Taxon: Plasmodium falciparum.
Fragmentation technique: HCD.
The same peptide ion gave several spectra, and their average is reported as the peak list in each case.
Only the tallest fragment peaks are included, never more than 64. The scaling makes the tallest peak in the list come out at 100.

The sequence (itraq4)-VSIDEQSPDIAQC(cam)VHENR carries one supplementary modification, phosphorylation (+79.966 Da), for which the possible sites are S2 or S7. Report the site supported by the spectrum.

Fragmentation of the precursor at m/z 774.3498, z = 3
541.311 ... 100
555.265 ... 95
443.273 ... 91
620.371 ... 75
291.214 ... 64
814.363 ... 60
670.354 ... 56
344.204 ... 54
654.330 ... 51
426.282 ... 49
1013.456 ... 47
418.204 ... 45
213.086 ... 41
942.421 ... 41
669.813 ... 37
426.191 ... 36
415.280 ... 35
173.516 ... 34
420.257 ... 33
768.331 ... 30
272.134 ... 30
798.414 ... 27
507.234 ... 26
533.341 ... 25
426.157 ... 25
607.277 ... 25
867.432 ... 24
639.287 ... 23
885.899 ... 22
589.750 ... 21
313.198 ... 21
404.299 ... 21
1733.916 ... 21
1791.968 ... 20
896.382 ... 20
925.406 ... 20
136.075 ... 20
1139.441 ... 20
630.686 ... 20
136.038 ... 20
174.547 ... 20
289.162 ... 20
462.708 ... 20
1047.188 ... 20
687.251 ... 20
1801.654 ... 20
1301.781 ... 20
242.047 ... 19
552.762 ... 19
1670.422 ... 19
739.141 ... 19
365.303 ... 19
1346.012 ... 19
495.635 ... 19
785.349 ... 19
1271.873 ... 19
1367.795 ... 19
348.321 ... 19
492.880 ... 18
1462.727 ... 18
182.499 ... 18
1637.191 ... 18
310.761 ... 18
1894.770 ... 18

The site is S2, that is, (itraq4)-VS(ph)IDEQSPDIAQC(cam)VHENR. S2 accounts for b4 at 639.287 and b6 at 896.382, which S7 cannot do.

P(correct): 0.99
Labelled peaks: 289.162: y2; 418.204: y3; 555.265: y4; 654.330: y5; 814.363: y6; 942.421: y7; 1013.456: y8; 507.234: y8++; 669.813: y11++; 639.287: b4; 768.331: b5; 896.382: b6; 272.134: y2-NH3; 462.708: y7-H2O++; 313.198: b2-H3PO4; 426.282: b3-H3PO4; 541.311: b4-H3PO4; 670.354: b5-H3PO4; 798.414: b6-H3PO4; 213.086: int(PD)